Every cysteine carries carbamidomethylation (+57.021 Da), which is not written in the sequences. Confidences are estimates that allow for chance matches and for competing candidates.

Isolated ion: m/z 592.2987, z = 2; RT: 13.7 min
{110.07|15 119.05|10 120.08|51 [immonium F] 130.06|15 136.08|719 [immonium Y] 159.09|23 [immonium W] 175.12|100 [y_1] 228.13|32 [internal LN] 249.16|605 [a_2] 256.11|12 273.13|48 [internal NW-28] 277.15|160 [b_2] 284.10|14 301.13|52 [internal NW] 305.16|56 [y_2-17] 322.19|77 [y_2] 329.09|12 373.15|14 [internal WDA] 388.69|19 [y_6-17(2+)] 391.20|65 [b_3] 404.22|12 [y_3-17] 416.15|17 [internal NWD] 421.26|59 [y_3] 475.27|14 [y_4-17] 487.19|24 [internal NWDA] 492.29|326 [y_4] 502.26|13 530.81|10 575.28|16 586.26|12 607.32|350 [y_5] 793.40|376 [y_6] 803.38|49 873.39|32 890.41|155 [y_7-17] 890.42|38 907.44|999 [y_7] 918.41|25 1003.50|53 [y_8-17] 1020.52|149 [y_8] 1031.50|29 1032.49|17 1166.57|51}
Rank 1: YLNWDAVFR (0.99)
Molecular formula: C57H78N14O14 | Monoisotopic mass: 1182.5822 Da | Precursor error: +0.6 ppm | Matched intensity: 92% | Cleavages seen: 8 of 8 | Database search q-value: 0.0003 | Observed mass: 1182.583 Da | Stretches of unproven order: none

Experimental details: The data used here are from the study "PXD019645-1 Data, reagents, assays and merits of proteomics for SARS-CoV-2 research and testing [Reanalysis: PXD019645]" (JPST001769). The sample was digested using trypsin. The data come from Orbitrap Fusion Lumos.